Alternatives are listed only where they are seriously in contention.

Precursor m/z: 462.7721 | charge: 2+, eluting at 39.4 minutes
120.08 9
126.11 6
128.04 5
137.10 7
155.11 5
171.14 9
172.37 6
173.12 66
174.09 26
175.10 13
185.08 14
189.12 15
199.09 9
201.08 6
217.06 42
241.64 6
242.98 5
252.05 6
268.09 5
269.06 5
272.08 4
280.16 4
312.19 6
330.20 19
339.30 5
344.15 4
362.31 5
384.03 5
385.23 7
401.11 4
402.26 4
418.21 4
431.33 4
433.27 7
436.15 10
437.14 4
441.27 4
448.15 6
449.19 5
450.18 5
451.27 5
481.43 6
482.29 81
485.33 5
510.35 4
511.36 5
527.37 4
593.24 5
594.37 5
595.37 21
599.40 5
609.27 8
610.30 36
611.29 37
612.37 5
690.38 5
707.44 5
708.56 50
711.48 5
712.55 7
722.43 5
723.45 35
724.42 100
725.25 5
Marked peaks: y1 +R[Label:13C(6)15N(4)] at 185.08; y3 +TV at 385.23; y4 +P at 482.29; y5 +L at 595.37; y6 +L at 708.56; b2 +SE at 217.06; b3 +L at 330.20; b2-H2O at 199.09; b3-H2O at 312.19; b7-H2O at 722.43; a2 at 189.12
What it could be:
#1 SELLPTVR[Label:13C(6)15N(4)] 99%
Modified residues: a heavy SILAC label on R8
Molecular formula: C34[13C]6H71N7[15N]4O13
Matched intensity: 32%
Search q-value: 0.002
Protein: Multifunctional protein CAD (CAD, P27708)

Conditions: In terms of species, the sample is from Homo sapiens. The sample: strain: HEK293 Flp-In T-REx; material: whole cell lysate; medium: SILAC DMEM high glucose with 10% dialyzed FBS; time: 72 h after siRNA transfection; silac mix: TRABD siRNA versus non-targeting siRNA. Proteins were proteolysed with trypsin. The measurements used Orbitrap Ascend as the mass spectrometer and HCD for fragmentation. Fragment tolerance: 0.5 m/z.